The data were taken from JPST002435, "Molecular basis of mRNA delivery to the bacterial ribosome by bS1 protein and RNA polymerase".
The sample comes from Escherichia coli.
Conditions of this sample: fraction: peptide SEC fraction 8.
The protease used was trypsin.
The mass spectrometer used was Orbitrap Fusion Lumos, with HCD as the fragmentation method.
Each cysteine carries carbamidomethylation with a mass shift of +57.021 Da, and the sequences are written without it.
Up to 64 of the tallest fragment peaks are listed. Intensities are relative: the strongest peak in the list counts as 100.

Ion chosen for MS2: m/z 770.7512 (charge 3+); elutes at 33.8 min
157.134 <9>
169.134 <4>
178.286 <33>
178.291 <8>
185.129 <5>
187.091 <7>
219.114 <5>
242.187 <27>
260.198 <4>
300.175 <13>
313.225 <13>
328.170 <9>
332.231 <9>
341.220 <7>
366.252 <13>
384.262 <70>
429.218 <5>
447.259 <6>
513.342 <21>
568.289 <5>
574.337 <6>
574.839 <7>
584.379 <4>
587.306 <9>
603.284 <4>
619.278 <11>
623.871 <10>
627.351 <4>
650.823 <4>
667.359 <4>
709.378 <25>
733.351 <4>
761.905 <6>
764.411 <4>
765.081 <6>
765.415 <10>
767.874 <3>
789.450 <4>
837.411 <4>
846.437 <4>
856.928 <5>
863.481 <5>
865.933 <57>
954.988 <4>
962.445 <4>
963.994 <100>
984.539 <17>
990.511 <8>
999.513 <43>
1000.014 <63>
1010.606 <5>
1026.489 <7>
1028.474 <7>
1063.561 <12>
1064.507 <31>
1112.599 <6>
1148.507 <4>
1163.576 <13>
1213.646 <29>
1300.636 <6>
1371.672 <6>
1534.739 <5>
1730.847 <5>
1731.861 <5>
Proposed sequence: ALKAPVPVYAHVSMINGDDGKK (confidence 99%)
PTMs: none; Chemical formula: C103H168N28O30S; Share of listed intensity explained: 72%; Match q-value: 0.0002; Precursor neutral mass: 2309.232 Da
Fragment ions: a2 157.13, b2 185.13, int LK 242.19, b3 313.23, y3 332.23, b4-18 366.25, b4 384.26, y4 447.26, int PVYAH 568.29, b11^2 574.34, b11^2 isotope 574.84, b12^2 623.87, int PVPVYA 627.35, y12^2 650.82, int PVYAHV 667.36, y20^3 709.38, y7 733.35, parent-17^3 765.08, parent-17^3 isotope 765.42, y14^2 767.87, b15^2 789.45, y8 846.44, y16-18^2 856.93, y16^2 865.93, y18-18^2 954.99, y18^2 963.99, y19-18^2 990.51, y19^2 999.51, y19^2 isotope 1000.01, b10 1010.61, y20^2 1063.56, y10 1064.51, y11 1163.58, y12 1300.64, y13 1371.67, y14 1534.74, y16 1730.85, y16 isotope 1731.86